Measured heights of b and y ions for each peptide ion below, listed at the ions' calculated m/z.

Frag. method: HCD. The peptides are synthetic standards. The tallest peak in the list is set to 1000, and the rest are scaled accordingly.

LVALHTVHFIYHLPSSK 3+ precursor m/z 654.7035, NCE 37
418.23 = 1000 <y4+>
213.16 = 410 <b2+>
234.14 = 220 <y2+>
284.20 = 200 <b3+>
531.31 = 200 <y5+>
321.18 = 180 <y3+>
147.11 = 130 <y1+>
831.44 = 130 <y7+>
436.26 = 120 <b8++>
668.37 = 100 <y6+>
871.51 = 100 <b8+>
509.80 = 70 <b9++>
734.46 = 70 <b7+>
944.52 = 70 <y8+>
1091.59 = 60 <y9+>
1228.65 = 60 <y10+>
635.39 = 50 <b6+>
1018.58 = 50 <b9+>
416.22 = 40 <y7++>
614.83 = 40 <y10++>
875.48 = 40 <y15++>
1428.76 = 40 <y12+>
334.69 = 30 <y6++>
714.89 = 30 <y12++>
1294.73 = 30 <b11+>
1327.72 = 30 <y11+>
534.34 = 20 <b5+>
546.30 = 20 <y9++>
664.36 = 20 <y11++>

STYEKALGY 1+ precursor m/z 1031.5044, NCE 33
680.33 = 1000 <b6+>
481.19 = 340 <b4+>
793.41 = 300 <b7+>
551.32 = 230 <y5+>
609.29 = 170 <b5+>
352.15 = 160 <b3+>
850.43 = 90 <b8+>
189.09 = 60 <b2+>
239.10 = 30 <y2+>
352.19 = 20 <y3+>
843.42 = 20 <y7+>
182.08 = 10 <y1+>

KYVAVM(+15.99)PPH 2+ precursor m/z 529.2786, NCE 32
350.18 = 1000 <y3+>
766.39 = 310 <y7+>
667.32 = 230 <y6+>
156.08 = 200 <y1+>
497.22 = 160 <y4+>
929.45 = 140 <y8+>
253.13 = 100 <y2+>
292.17 = 90 <b2+>
391.23 = 80 <b3+>
561.34 = 70 <b5+>
596.29 = 70 <y5+>
708.37 = 70 <b6+>
462.27 = 40 <b4+>
354.69 = 30 <b6++>

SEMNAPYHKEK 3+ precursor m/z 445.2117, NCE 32
801.43 = 1000 <y6+>
217.08 = 690 <b2+>
401.22 = 490 <y6++>
559.28 = 350 <y9++>
541.31 = 320 <y4+>
872.46 = 270 <y7+>
436.73 = 250 <y7++>
404.25 = 200 <y3+>
704.37 = 190 <y5+>
493.76 = 170 <y8++>
986.51 = 160 <y8+>
147.11 = 140 <y1+>
276.16 = 100 <y2+>
623.80 = 30 <y10++>
348.12 = 10 <b3+>

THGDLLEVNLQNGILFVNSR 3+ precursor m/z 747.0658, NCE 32
735.41 = 1000 <y6+>
622.33 = 580 <y5+>
766.37 = 560 <b7+>
1019.56 = 530 <y9+>
979.48 = 410 <b9+>
905.52 = 400 <y8+>
865.44 = 320 <b8+>
475.26 = 230 <y4+>
1147.62 = 230 <y10+>
637.33 = 220 <b6+>
696.35 = 220 <b13++>
376.19 = 180 <y3+>
524.25 = 150 <b5+>
1092.57 = 150 <b10+>
239.11 = 130 <b2+>
848.50 = 120 <y7+>
546.79 = 90 <b10++>
175.12 = 40 <y1+>
262.15 = 40 <y2+>
383.69 = 40 <b7++>
490.25 = 40 <b9++>
1374.75 = 40 <y12+>

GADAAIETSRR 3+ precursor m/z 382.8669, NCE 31
509.77 = 1000 <y9++>
452.25 = 630 <y8++>
416.74 = 440 <y7++>
175.12 = 290 <y1+>
381.22 = 240 <y6++>
129.07 = 200 <b2+>
244.09 = 100 <b3+>
648.34 = 80 <y5+>
260.15 = 70 <y4++>
324.67 = 60 <y5++>
519.30 = 60 <y4+>
418.25 = 20 <y3+>
545.29 = 20 <y10++>
761.43 = 20 <y6+>

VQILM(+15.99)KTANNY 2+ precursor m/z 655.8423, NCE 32
228.13 = 1000 <b2+>
341.22 = 180 <b3+>
970.47 = 180 <y8+>
1083.55 = 150 <y9+>
182.08 = 130 <y1+>
710.35 = 130 <y6+>
857.38 = 110 <y7+>
296.12 = 60 <y2+>
454.30 = 40 <b4+>
601.34 = 30 <b5+>

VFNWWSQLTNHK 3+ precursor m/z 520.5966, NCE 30
827.44 = 1000 <y7+>
1013.52 = 800 <y8+>
657.32 = 610 <y10++>
730.86 = 410 <y11++>
612.35 = 360 <y5+>
499.26 = 340 <y4+>
600.30 = 310 <y9++>
247.14 = 270 <b2+>
507.26 = 190 <y8++>
740.40 = 160 <y6+>
398.21 = 140 <y3+>
284.17 = 130 <y2+>
361.19 = 130 <b3+>
147.11 = 90 <y1+>
414.22 = 80 <y7++>
1199.60 = 70 <y9+>
547.27 = 40 <b4+>
370.71 = 10 <y6++>

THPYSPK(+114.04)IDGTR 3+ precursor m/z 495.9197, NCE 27
624.32 = 1000 <y10++>
239.11 = 920 <b2+>
561.30 = 760 <y5+>
448.22 = 630 <y4+>
450.75 = 600 <y7++>
333.19 = 320 <y3+>
586.26 = 270 <b5+>
900.49 = 180 <y7+>
463.23 = 170 <b7++>
987.52 = 170 <y8+>
494.26 = 150 <y8++>
803.44 = 70 <y6+>
925.45 = 70 <b7+>
499.23 = 60 <b4+>
175.12 = 40 <y1+>
519.77 = 40 <b8++>
575.80 = 30 <y9++>
281.15 = 20 <y5++>
336.17 = 20 <b3+>
577.29 = 20 <b9++>
1150.59 = 20 <y9+>
656.32 = 10 <b11++>

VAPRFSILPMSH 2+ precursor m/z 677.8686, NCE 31
156.08 = 1000 <y1+>
884.54 = 870 <b8+>
243.11 = 680 <y2+>
471.20 = 650 <y4+>
1199.66 = 350 <b11+>
1112.63 = 310 <b10+>
592.82 = 170 <y10++>
771.45 = 150 <b7+>
584.29 = 130 <y5+>
491.30 = 70 <b9++>
628.33 = 60 <y11++>
374.15 = 40 <y3+>
442.77 = 40 <b8++>
1184.62 = 40 <y10+>
171.11 = 30 <b2+>
424.27 = 30 <b4+>
658.37 = 30 <b6+>
571.34 = 20 <b5+>
931.47 = 20 <y8+>
981.59 = 20 <b9+>